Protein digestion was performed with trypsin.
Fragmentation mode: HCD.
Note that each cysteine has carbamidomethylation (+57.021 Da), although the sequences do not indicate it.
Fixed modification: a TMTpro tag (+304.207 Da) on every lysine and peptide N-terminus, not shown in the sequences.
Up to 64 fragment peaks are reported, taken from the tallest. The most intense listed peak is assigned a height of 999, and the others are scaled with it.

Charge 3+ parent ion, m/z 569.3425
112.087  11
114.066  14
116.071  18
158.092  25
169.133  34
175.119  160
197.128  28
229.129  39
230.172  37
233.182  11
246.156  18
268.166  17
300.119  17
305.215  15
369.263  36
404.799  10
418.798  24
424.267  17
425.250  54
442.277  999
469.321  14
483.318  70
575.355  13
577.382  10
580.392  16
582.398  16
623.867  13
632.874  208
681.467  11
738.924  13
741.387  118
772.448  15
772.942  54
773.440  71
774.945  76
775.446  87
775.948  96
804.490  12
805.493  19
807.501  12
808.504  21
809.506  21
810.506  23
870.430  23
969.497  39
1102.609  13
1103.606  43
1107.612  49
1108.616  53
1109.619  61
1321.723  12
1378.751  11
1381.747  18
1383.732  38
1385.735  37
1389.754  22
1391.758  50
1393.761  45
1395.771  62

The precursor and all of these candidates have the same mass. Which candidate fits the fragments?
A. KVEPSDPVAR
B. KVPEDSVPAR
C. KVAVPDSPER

Candidate A, KVEPSDPVAR. Count the b and y ions that match: 11 for A, 8 for B and 5 for C.

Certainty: 0.99
Peaks accounted for: 112.087 -> immonium R-NH3 | 158.092 -> y(1)-NH3 | 169.133 -> int(PV-CO) | 175.119 -> y(1) | 197.128 -> int(PV) | 229.129 -> y(2)-NH3 | 246.156 -> y(2) | 268.166 -> int(PVA) | 300.119 -> int(PSD) | 305.215 -> cleaved tag | 369.263 -> b(1)^2+ | 418.798 -> b(2)^2+ | 424.267 -> y(4)-H2O | 425.250 -> y(4)-NH3 | 442.277 -> y(4) | 483.318 -> b(3)^2+ | 575.355 -> b(5)^2+ | 623.867 -> b(6)-H2O^2+ | 632.874 -> b(6)^2+ | 741.387 -> y(7) | 870.430 -> y(8) | 969.497 -> y(9)